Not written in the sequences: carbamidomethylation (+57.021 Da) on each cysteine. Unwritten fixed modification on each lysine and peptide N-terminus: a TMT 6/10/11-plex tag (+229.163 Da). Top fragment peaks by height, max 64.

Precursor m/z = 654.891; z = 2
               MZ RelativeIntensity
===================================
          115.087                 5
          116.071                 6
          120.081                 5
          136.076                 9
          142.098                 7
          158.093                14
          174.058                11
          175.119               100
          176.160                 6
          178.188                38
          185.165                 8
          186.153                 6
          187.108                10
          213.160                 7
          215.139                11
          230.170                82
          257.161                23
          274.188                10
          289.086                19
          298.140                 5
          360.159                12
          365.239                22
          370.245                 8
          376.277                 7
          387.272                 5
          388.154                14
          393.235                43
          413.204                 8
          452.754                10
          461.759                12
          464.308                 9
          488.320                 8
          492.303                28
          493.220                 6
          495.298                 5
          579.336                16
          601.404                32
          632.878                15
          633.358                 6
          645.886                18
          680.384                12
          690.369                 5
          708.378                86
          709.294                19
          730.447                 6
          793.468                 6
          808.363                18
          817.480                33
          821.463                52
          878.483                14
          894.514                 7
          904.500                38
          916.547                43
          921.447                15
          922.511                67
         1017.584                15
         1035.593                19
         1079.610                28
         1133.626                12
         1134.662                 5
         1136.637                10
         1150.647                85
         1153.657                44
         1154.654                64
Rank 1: YVSELTLVR, probability 99%
Modified residues: only the fixed ones
Explained intensity: 63%
Backbone bonds with an ion: 8 of 8
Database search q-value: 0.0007
Order not fixed by the main ion series: none
Ions assigned: y1+ +R 175.12, y2+ +V 274.19, y3+ +L 387.27, y4+ +T 488.32, y5+ +L 601.40, y6+ +E 730.45, y7+ +S 817.48, y8+ +V 916.55, b1+ +Y 393.24, b2+ +V 492.30, b3+ +S 579.34, b4+ +E 708.38, b5+ +L 821.46, b6+ +T 922.51, b7+ +L 1035.59, b8+ +V 1134.66, y1-NH3+ 158.09, y2-NH3+ 257.16, y3-NH3+ 370.25, b4-H2O+ 690.37, b6-H2O+ 904.50, b7-H2O+ 1017.58, a1+ 365.24, a2+ 464.31, a4+ 680.38, a5+ 793.47, a6+ 894.51, parent-H2O++ 645.89, int LV-CO 185.17, int VS 187.11, int LV 213.16, int LT 215.14, imm. Y 136.08, cleaved tag 230.17

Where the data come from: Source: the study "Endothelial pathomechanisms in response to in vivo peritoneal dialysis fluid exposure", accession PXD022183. The origin of the sample is Homo sapiens. The sample was digested using trypsin. Measured on Q Exactive (HCD).